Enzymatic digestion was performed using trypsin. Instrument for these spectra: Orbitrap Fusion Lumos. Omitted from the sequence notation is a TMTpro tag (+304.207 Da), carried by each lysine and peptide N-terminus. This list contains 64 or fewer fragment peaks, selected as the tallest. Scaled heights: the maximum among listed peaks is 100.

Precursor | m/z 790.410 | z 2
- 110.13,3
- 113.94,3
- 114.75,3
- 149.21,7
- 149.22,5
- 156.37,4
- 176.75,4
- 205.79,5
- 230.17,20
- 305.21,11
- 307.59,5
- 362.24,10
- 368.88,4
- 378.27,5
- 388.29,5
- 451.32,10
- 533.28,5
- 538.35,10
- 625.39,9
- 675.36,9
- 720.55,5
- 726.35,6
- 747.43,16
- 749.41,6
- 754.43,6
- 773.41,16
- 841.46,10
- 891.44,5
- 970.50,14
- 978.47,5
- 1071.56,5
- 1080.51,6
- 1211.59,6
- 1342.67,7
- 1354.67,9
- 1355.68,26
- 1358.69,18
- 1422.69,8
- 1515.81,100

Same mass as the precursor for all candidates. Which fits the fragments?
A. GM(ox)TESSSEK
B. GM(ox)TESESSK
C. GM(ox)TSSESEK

B. Matches among the b and y ions: 6 for A, 8 for B and 4 for C.

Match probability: 99%
Marked peaks:
451.32  y1
538.35  y2
625.39  y3
754.43  y4
841.46  y5
970.50  y6
1071.56  y7
362.24  b1
675.36  b4-CH4SO
891.44  b6-CH4SO
978.47  b7-CH4SO
305.21  cleaved tag